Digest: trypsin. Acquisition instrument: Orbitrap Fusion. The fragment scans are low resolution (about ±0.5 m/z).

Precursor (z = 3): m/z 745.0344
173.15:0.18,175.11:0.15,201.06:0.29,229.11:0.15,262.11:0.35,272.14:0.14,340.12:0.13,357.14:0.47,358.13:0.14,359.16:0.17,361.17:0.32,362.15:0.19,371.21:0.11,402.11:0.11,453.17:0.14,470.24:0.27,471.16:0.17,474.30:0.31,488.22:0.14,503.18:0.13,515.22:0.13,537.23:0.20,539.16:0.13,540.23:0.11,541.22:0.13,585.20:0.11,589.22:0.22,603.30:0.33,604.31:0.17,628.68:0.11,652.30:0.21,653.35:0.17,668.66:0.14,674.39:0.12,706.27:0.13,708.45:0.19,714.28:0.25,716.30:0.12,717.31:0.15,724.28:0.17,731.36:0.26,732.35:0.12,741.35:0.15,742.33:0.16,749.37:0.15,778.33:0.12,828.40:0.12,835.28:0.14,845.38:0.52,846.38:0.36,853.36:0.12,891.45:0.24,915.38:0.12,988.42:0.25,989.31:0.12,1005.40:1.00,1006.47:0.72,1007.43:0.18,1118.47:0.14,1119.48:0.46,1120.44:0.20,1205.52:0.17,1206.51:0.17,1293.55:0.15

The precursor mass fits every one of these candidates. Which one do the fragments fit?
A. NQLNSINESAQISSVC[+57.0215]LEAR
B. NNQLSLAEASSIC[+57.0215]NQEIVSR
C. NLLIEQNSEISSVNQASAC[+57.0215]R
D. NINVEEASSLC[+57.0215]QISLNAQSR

B, NNQLSLAEASSIC[+57.0215]NQEIVSR.

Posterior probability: 0.99
Fragment annotation: 175.11 = y1, 262.11 = y2, 361.17 = y3, 474.30 = y4, 603.30 = y5, 731.36 = y6, 845.38 = y7, 1005.40 = y8, 503.18 = y8++, 1118.47 = y9, 1205.52 = y10, 229.11 = b2, 357.14 = b3, 470.24 = b4, 741.35 = b7, 515.22 = b10++, 828.40 = y7-NH3, 988.42 = y8-NH3, 340.12 = b3-NH3, 453.17 = b4-NH3, 539.16 = b5-H2O, 652.30 = b6-H2O, 724.28 = b7-NH3, 853.36 = b8-NH3, 201.06 = a2, 358.13 = b3 M+1, 604.31 = y5 M+1, 732.35 = y6 M+1, 846.38 = y7 M+1, 989.31 = y8-NH3 M+1, 1006.47 = y8 M+1, 1206.51 = y10 M+1